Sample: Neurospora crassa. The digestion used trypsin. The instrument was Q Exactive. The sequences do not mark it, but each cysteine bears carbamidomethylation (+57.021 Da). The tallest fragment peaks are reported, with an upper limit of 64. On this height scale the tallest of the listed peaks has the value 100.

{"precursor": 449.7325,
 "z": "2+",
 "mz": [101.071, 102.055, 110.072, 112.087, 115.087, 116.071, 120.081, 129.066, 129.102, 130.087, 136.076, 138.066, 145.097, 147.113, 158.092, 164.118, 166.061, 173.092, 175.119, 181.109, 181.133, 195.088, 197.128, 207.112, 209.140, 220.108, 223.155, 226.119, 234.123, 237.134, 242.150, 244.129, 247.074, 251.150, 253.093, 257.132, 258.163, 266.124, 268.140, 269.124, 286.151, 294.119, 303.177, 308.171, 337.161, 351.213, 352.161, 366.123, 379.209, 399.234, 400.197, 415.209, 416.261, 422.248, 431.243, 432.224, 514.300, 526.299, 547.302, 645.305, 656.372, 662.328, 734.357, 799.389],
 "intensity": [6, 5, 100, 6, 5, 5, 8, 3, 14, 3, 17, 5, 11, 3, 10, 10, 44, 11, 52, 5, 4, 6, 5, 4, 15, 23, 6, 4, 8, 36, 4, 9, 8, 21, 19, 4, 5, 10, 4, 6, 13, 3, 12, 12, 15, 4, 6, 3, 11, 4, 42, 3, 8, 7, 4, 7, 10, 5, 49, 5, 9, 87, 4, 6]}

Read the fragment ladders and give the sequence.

Precursor record: m/z 449.7325 | charge 2+ | neutral mass 897.450 Da.

y series from the C-terminal end, starting value H2O + H+ (19.018):
y1 175.119: +156.101 = R
y2 303.177: +128.058 = Q
y3 416.261: +113.084 = L/I
y4 547.302: +131.041 = M
y5 662.328: +115.026 = D
y6 799.389: +137.061 = H
From the last y ion to the intact peptide (MH+): 99.07 = V

b ions read from the N-terminal end; the starting point is a proton (1.007):
b2 237.134: +236.127 = a gap (could be H + V, in either order)
b3 352.161: +115.027 = D

It matches VHDMIQR, which is 897.449 Da by calculation. Telling L from I takes more than these masses.

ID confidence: near certain
Assignments: 110.072 [immonium H], 662.328 [y5], 175.119 [y1], 547.302 [y4], 400.197 [y6++], 237.134 [b2], 253.093 [HD internal], 209.140 [a2], 286.151 [y2-NH3], 303.177 [y2], 158.092 [y1-NH3], 416.261 [y3], 247.074 [DM internal], 101.071 [immonium Q], 799.389 [y6], 112.087 [immonium R-NH3], 352.161 [b3], 645.305 [y5-NH3], 242.150 [IQ internal], 399.234 [y3-NH3]